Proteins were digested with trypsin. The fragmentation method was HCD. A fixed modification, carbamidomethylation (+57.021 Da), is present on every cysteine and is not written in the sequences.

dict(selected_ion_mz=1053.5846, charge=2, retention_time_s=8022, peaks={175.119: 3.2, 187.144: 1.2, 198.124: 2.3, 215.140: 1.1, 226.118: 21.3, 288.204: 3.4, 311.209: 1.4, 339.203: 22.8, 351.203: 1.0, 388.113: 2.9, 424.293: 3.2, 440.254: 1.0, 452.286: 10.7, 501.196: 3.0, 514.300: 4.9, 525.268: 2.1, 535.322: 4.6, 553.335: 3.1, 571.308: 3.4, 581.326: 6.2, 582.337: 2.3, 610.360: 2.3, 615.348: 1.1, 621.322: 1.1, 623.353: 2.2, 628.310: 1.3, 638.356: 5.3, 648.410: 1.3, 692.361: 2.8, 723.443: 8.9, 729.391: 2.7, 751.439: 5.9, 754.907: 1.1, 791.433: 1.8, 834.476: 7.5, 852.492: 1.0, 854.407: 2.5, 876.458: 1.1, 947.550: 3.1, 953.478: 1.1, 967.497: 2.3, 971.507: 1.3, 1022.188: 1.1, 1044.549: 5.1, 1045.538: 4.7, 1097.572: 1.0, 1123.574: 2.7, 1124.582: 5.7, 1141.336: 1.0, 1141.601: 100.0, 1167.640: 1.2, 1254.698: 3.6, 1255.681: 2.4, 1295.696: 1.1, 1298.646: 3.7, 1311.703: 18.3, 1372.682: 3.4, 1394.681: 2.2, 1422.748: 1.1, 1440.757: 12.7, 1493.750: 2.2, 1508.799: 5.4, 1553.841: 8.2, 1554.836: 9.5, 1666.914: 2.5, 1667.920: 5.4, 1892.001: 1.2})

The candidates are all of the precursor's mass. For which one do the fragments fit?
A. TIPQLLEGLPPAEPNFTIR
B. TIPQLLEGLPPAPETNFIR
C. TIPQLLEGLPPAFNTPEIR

Option: C; peptide: TIPQLLEGLPPAFNTPEIR. How many b and y ions match? 16 for A, 16 for B and 19 for C.

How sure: very high
Matched peaks: {"y1": 175.119, "a2": 187.144, "int. PQ-CO": 198.124, "b2": 215.140, "int. PQ": 226.118, "y2": 288.204, "int. IPQ": 339.203, "b4": 440.254, "int. IPQL": 452.286, "y4": 514.300, "b5-H2O": 535.322, "b5": 553.335, "y10++": 571.308, "int. PQLLE": 581.326, "y5": 615.348, "int. PPAFNT": 628.310, "int. PQLLEG": 638.356, "b6-H2O": 648.410, "y6": 729.391, "b8-H2O": 834.476, "b8": 852.492, "y7": 876.458, "b9-H2O": 947.550, "y9": 1044.549, "y10-H2O": 1123.574, "y10-NH3": 1124.582, "y10": 1141.601, "y11": 1254.698, "y12": 1311.703, "y13-H2O": 1422.748, "y13": 1440.757, "y14": 1553.841, "y14 13C": 1554.836, "y15": 1666.914, "y17": 1892.001}